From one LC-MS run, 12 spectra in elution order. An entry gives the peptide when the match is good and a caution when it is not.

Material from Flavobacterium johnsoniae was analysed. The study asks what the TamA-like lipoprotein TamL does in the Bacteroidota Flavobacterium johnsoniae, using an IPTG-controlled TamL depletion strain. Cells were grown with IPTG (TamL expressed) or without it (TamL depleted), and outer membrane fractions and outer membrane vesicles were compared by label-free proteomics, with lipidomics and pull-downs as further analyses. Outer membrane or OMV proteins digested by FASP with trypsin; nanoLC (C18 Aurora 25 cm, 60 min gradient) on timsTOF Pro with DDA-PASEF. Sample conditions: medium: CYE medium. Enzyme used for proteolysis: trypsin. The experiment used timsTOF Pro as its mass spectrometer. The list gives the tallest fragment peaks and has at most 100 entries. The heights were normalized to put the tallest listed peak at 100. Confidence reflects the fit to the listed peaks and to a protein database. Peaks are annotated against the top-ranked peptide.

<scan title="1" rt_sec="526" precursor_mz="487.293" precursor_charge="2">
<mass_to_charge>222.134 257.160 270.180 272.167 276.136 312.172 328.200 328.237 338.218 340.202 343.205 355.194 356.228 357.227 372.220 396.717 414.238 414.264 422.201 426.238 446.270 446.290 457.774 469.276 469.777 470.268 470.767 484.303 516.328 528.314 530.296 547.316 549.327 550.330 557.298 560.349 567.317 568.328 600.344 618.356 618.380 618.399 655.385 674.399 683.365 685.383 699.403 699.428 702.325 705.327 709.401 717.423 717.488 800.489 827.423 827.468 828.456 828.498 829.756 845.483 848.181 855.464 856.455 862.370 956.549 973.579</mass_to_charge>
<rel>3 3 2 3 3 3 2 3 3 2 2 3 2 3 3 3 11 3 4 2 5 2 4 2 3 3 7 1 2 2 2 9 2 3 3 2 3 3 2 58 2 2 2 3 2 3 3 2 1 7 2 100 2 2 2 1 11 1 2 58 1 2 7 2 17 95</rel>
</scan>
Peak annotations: y4 446.270, y5 +T 547.316, y6 +A 618.356, y7 +V 717.423, y8 +Q 845.483, b2 +KQ 257.160, b3 +V 356.228, b5 +AT 528.314, y3-NH3 372.220, y5-NH3 530.296, y6-H2O 600.344, y8-H2O 827.468, y8-NH3 828.456, y8-H2O++ 414.238, b3-H2O 338.218, b6-H2O 567.317, a3 328.237, prec 973.579
Candidate: KQVATGITR (0.99)
PTMs: none; Monoisotopic mass: 972.5716 Da; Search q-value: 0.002; Termini: one end was not made by the enzyme; Residues the ladder does not order: G6-R9

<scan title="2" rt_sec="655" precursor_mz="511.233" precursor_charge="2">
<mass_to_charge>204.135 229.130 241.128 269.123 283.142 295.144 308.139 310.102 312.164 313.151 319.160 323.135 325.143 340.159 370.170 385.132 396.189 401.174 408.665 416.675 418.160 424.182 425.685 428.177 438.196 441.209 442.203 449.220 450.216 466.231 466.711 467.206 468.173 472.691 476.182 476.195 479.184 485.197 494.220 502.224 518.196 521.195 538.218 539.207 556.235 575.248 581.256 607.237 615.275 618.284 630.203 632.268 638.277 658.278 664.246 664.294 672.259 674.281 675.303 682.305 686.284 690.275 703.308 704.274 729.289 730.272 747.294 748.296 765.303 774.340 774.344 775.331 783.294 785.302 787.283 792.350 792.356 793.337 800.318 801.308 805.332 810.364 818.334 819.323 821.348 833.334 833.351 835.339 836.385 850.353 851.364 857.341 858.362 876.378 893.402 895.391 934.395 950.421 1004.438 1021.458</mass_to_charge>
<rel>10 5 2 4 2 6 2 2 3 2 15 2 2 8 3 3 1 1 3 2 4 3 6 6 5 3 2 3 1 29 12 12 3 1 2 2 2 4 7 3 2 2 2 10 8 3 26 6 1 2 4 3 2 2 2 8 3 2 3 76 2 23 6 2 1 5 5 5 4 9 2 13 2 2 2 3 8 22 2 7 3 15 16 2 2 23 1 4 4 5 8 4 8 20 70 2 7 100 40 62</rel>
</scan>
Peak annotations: y2 +GK 204.135, y3 +D 319.160, y4 +F 466.231, y5 +D 581.256, y6 +T 682.305, y7 +Q 810.364, y8 +T(-18.01) 893.402, y9 +G 950.421, b4 340.159, b5 +T 441.209, b6 +D 556.235, b7 +F 703.308, b8 +D 818.334, y6-H2O 664.294, y7-H2O 792.350, y7-NH3 793.337, y8-NH3 876.378, y8-H2O++ 438.196, y9-H2O++ 466.711, y9-NH3++ 467.206, b4-NH3 323.135, b5-NH3 424.182, b6-NH3 539.207, b7-NH3 686.284, b8-H2O 800.318, b8-NH3 801.308, b9-H2O 857.341, prec-H2O++ 502.224, prec 1021.458, internal-GT(-18.01)Q 269.123, internal-T(-18.01)QT 313.151, internal-GT(-18.01)QT 370.170, internal-T(-18.01)QTD 428.177
Candidate: AGT(-18.01)QTDFDGK (0.90)
PTMs: dehydration on T3; Monoisotopic mass: 1020.4512 Da; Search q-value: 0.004; Residues the ladder does not order: G9-K10

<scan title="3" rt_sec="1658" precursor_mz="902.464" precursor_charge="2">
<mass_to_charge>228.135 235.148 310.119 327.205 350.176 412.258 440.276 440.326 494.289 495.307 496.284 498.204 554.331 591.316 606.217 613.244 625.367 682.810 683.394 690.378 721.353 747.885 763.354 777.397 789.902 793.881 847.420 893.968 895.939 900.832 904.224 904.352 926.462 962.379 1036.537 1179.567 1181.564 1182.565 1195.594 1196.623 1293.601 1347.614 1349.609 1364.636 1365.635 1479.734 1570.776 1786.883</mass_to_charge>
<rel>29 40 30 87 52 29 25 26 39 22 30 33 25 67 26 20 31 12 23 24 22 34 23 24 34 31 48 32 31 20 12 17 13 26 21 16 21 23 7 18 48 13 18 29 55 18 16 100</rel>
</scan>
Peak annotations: y5 591.316, y6 +V 690.378, y11 1179.567, y12 +N 1293.601, y13 +A 1364.636, y13++ 682.810, b2 +LN 228.135, b3 +V 327.205, b6 +IAN 625.367, b9 +GED 926.462, b15 1570.776, y13-NH3 1347.614, b5-NH3 494.289, b12-H2O 1195.594
Candidate: LNVIANGEDTSVNKN(+0.98)SK (0.55); else LNVIANGEDTSVN(+0.98)KNSK (0.30); else anything else (0.15)
Localization is not certain.

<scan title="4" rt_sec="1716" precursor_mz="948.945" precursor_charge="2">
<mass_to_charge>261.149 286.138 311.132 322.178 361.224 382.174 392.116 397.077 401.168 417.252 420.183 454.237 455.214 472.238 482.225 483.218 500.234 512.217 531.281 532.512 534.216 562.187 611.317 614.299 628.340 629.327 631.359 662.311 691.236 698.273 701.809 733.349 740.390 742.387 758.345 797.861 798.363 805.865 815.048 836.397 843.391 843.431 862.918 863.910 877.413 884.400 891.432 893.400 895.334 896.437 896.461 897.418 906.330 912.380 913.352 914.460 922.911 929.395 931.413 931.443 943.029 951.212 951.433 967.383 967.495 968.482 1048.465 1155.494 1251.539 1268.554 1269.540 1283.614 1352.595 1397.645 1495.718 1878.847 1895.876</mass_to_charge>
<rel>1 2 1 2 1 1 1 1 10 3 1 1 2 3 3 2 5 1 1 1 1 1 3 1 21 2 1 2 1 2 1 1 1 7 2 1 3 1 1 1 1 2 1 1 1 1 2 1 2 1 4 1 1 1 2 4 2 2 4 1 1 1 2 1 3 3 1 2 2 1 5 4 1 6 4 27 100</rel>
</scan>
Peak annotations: y4 417.252, y5 +N 531.281, y6 +P 628.340, y7 +N 742.387, y8 +T 843.431, y9 +A 914.460, y13 1283.614, y14 +N 1397.645, y17++ +LDV 862.918, y18++ +G 891.432, b3 +DGL 286.138, b4 +D 401.168, b5 +V 500.234, b9 912.380, b12 +AAT 1155.494, b13 +N 1269.540, y6-NH3 611.317, y9-H2O 896.461, y10-H2O 967.495, y10-NH3 968.482, y16-NH3++ 797.861, b5-H2O 482.225, b9-NH3 895.334, b13-H2O 1251.539, a5 472.238
Candidate: DGLDVNSN(-17.03)NAATNPNGVNK (0.30); else DGLDVNSNN(-17.03)AATNPNGVNK (0.30); else anything else (0.40)
Localization is not certain.

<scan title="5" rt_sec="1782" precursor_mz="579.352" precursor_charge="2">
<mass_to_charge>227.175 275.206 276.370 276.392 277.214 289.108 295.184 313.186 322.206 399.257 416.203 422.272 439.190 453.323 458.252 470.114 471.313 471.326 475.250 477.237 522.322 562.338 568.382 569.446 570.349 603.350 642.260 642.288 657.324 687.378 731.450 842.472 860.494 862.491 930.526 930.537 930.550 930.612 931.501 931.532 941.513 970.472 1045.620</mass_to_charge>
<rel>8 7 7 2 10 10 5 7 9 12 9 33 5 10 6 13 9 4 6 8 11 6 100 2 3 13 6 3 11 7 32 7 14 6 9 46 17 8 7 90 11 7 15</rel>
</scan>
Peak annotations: y2 +KK 275.206, y4 +PV 471.326, y5 +P 568.382, y6 +Y 731.450, y7 +Q(+0.98) 860.494, y8 +A 931.532, b2 +IL 227.175, b6 687.378, y4-H2O 453.323, prec-H2O++ 570.349, internal-LAQ(+0.98)Y 477.237
Candidate: ILAQ(+0.98)YPPVKK (0.99)
PTMs: deamidation on Q4; Monoisotopic mass: 1156.6856 Da; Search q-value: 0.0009; Residues the ladder does not order: P7-V8

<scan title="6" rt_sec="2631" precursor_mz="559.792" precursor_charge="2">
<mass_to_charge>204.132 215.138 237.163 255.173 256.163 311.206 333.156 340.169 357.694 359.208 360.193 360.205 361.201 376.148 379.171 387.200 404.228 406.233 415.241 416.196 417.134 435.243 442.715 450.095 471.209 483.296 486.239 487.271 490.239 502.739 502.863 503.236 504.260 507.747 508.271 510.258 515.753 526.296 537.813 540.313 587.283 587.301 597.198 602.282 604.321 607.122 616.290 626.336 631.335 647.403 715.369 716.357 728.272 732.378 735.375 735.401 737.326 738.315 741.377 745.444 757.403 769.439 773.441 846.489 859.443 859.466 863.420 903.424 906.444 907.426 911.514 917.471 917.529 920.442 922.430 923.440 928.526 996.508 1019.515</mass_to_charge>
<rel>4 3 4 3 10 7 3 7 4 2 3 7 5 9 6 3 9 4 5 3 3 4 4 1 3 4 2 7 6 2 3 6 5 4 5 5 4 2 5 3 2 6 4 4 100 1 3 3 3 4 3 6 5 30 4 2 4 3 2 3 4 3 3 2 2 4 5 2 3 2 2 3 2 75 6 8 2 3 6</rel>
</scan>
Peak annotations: y6 604.321, y7 +Q 732.378, y8 +M 863.420, y9 +G 920.442, y10 +V 1019.515, y10++ 510.258, b3 +VVG 256.163, y5-NH3 490.239, y6-NH3 587.301, y9-NH3 903.424, b7-H2O 741.377, internal-FGGA 333.156, internal-VGMQ 416.196
Candidate: VVGMQPFGGAR (0.99)
PTMs: none; Monoisotopic mass: 1117.5702 Da; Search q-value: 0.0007; Termini: one end was not made by the enzyme; Residues the ladder does not order: P6-R11

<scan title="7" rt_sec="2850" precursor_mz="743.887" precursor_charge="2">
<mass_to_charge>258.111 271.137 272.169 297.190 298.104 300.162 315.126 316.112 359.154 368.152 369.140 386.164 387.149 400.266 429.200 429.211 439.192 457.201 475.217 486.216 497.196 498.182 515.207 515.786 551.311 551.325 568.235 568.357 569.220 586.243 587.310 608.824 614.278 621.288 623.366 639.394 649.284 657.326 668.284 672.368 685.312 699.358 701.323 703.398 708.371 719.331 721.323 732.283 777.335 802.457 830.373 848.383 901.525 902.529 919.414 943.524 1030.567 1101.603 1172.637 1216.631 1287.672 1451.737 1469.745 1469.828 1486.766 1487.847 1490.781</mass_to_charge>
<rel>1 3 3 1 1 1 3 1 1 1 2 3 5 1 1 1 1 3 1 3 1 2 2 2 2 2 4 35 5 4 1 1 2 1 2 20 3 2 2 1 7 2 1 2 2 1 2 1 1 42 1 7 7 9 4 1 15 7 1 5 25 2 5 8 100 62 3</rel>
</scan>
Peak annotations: y2 +PR 272.169, y3 +K 400.266, y5 +PA 568.357, y6 +A 639.394, y7 +Y 802.457, y8 +V 901.525, y9 +E 1030.567, y9++ 515.786, y10 +A 1101.603, y10++ 551.311, y11 +D 1216.631, y11++ 608.824, y12 +A 1287.672, y13++ +Q 708.371, b3 +AQA 271.137, b4 +D 386.164, b5 +A 457.201, b6 +E 586.243, b7 +V 685.312, b8 +Y 848.383, b9 +A 919.414, y5-NH3 551.325, y13-H2O++ 699.358, b4-H2O 368.152, b4-NH3 369.140, b5-H2O 439.192, b6-H2O 568.235, b6-NH3 569.220, b7-NH3 668.284, b8-H2O 830.373, a5 429.211, prec 1486.766, internal-PAK 297.190, internal-DAE-H2O 298.104, internal-DAE 316.112, internal-ADAE 387.149
Candidate: AQADAEVYAPAKPR (0.99)
PTMs: none; Monoisotopic mass: 1485.7576 Da; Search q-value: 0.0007; Termini: one end was not made by the enzyme; Residues the ladder does not order: P10-A11, P13-R14

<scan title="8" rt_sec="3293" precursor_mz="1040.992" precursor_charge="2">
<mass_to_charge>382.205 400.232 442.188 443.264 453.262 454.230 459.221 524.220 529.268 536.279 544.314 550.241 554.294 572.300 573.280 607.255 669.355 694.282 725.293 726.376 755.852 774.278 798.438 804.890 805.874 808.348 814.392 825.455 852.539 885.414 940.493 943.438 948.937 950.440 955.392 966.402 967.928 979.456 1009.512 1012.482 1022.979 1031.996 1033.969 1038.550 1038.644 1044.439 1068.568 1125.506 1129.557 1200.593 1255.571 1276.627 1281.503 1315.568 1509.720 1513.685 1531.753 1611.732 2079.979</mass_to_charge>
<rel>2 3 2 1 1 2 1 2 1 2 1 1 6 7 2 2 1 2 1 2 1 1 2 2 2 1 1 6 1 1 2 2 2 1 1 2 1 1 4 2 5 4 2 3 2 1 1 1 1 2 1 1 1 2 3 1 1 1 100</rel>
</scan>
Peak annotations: y4 550.241, y5 +G 607.255, y6 +S 694.282, y7 +N 808.348, y8 +F 955.392, y15++ 805.874, y18++ +QGT 948.937, b6 572.300, b7 +P 669.355, b8 +G 726.376, b9 +V 825.455, b16 1531.753, b5-NH3 454.230, b6-H2O 554.294, prec-H2O++ 1031.996
Candidate: ALQGTTPGVN(+0.98)VSFNSGNM(+15.99)NR (0.40); else ALQGTTPGVNVSFN(+0.98)SGNM(+15.99)NR (0.20); else ALQGTTPGVNVSFNSGNM(+15.99)NR at M+1 (0.20); else anything else (0.20)

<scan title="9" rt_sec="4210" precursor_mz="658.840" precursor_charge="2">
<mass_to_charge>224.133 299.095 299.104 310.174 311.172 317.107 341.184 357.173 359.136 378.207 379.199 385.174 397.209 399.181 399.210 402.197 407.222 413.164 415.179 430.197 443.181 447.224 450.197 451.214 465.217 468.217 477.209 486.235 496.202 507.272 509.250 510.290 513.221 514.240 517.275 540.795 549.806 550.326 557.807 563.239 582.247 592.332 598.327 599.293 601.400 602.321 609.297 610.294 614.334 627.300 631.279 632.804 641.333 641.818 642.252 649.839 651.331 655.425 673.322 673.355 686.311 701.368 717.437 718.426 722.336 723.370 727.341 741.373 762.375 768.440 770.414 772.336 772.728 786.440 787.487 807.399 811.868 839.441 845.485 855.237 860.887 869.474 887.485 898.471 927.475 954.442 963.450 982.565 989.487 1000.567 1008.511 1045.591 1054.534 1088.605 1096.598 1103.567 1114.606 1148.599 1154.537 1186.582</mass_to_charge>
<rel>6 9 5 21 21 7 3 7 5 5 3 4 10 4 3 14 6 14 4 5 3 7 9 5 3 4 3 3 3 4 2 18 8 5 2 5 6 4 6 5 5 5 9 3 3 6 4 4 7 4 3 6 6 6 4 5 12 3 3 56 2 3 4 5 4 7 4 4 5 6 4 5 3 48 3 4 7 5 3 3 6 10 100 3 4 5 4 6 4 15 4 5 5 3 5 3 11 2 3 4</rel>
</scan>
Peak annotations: y2 +YK 310.174, y3 +S 397.209, y4 +L 510.290, y5 +Y 673.355, y6 +L 786.440, y7 +T 887.485, y8 +L 1000.567, y9 +N 1114.606, y9++ 557.807, b3 +N(+0.98)SN 317.107, b4 +L 430.197, b7 +TLY 807.399, y3-H2O 379.199, y6-H2O 768.440, y7-H2O 869.474, y8-H2O 982.565, y9-H2O 1096.598, y10-H2O++ 592.332, b3-H2O 299.095, b4-NH3 413.164, b5-H2O 513.221, b6-NH3 627.300, b9-H2O 989.487, a4 402.197, prec-H2O++ 649.839
Candidate: N(+0.98)SNLTLYLSYK (0.95)
PTMs: deamidation on N1; Monoisotopic mass: 1315.6660 Da; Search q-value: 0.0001; Residues the ladder does not order: N1-S2, Y10-K11

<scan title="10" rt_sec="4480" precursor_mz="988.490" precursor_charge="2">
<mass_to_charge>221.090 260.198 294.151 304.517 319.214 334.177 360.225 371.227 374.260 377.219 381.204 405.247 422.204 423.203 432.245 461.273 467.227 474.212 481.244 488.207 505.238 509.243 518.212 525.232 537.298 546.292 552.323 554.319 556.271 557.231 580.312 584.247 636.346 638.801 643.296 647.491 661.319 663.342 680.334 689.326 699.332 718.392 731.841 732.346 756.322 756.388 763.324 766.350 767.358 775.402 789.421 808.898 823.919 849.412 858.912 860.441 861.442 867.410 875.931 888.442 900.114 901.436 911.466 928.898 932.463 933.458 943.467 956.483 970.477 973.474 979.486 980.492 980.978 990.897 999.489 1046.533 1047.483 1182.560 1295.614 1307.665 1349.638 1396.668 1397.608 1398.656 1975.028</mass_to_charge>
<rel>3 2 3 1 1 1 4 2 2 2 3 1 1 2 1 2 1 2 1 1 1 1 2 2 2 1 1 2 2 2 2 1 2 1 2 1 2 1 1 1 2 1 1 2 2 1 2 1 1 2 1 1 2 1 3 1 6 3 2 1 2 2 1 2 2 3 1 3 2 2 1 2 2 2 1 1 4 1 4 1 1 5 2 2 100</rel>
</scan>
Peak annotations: y2 +IK 260.198, y4 +N(+0.98)G 432.245, y5 +N 546.292, y6 +D 661.319, y8 +SI 861.442, y9 +A 932.463, y10 +D 1047.483, y12 +FT 1295.614, y13 +T 1396.668, b3 +LFV 360.225, b5 +GY 580.312, y6-H2O 643.296, y7-H2O 756.388, y16-H2O++ 849.412, b6-H2O 663.342, b8-H2O 911.466, a5 552.323, prec-H2O++ 979.486
Candidate: LFVGYTFTDASIDNN(+0.98)GIK (0.90)
PTMs: deamidation on N15; Monoisotopic mass: 1974.9575 Da; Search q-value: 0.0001; Residues the ladder does not order: L1-V3, G4-Y5, F7-T8, S11-I12, N15-G16, I17-K18

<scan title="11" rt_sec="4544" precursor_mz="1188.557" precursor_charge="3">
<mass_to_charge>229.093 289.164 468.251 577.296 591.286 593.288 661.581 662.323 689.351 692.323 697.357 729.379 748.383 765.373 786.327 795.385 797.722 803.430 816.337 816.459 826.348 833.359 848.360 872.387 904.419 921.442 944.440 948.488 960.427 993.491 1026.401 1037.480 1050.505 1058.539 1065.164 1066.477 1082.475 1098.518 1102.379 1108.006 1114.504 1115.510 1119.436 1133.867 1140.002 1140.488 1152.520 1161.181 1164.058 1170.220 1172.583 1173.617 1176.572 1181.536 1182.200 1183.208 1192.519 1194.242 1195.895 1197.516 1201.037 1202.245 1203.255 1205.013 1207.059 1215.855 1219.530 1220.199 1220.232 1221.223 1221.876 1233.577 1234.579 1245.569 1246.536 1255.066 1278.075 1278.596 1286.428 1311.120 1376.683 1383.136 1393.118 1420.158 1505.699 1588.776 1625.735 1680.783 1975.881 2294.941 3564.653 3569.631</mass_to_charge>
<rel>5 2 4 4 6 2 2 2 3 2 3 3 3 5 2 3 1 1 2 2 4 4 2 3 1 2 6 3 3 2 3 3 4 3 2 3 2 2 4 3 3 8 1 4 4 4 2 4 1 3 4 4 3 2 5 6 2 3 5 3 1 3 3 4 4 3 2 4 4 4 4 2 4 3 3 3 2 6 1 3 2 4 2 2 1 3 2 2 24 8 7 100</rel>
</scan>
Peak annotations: y3 +GGR 289.164, y6 +QSS 591.286, y7 +A 662.323, y10 +GTT 921.442, y17++ 826.348, y20 +PIN 1975.881, y22++ +GM 1082.475, y23++ +D 1140.002, b11 1172.583, b15 1588.776, y10-NH3 904.419
Candidate: AIGQSNEM(+15.99)LIVIDGMPINN(+0.98)GNNTNDGTTAQSSGGR (0.55); else AIGQSNEM(+15.99)LIVIDGMPINNGNN(+0.98)TNDGTTAQSSGGR (0.10); else AIGQSNEM(+15.99)LIVIDGMPINNGN(+0.98)NTNDGTTAQSSGGR (0.10); else AIGQSNEM(+15.99)LIVIDGMPINNGNNTN(+0.98)DGTTAQSSGGR (0.05); else anything else (0.20)
Localization is not certain.

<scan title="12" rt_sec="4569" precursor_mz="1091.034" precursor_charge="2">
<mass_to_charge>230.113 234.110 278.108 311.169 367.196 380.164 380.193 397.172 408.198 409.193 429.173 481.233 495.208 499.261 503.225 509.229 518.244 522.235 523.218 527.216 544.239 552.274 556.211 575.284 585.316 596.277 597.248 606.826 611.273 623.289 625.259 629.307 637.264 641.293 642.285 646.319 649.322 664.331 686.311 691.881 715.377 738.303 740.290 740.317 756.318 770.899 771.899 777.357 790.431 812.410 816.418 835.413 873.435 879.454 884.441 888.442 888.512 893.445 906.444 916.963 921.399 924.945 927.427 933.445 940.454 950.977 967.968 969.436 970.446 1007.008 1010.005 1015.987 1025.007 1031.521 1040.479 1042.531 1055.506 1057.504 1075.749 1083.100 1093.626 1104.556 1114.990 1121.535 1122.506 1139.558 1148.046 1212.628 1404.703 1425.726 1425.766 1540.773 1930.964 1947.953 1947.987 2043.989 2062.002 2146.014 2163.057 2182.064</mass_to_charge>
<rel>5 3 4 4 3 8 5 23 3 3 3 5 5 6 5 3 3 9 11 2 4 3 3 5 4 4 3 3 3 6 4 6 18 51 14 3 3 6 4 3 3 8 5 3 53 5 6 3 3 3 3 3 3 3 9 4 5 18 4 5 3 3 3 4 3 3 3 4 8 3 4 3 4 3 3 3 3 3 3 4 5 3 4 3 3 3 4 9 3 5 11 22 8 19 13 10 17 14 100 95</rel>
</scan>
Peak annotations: y2 +NT 234.110, y3 +Y 397.172, y4 +F 544.239, y5 +P 641.293, y6 +D 756.318, y8 +NV 969.436, y9 +A 1040.479, y10 +V 1139.558, y17++ 940.454, b6 664.331, b10 1042.531, b12 +VA 1212.628, b12++ 606.826, b14 +NV 1425.766, b15 +D 1540.773, b15++ 770.899, b18 +PFY 1947.953, b19 +N 2062.002, b19++ 1031.521, y4-NH3 527.216, y5-H2O 623.289, y6-H2O 738.303, y10-H2O 1121.535, y10-NH3 1122.506, b5-H2O 499.261, b6-H2O 646.319, b8-H2O 816.418, b9-NH3 888.442, b17-NH3++ 884.441, b18-NH3 1930.964, b19-H2O 2043.989, internal-PFYN 522.235, internal-DPFY 523.218
Candidate: TTVTNFGLAHVANVDPFYNT (0.99)
PTMs: none; Monoisotopic mass: 2180.0538 Da; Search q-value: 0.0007; Termini: one end was not made by the enzyme; Residues the ladder does not order: T1-V3, T4-F6, G7-H10, N13-V14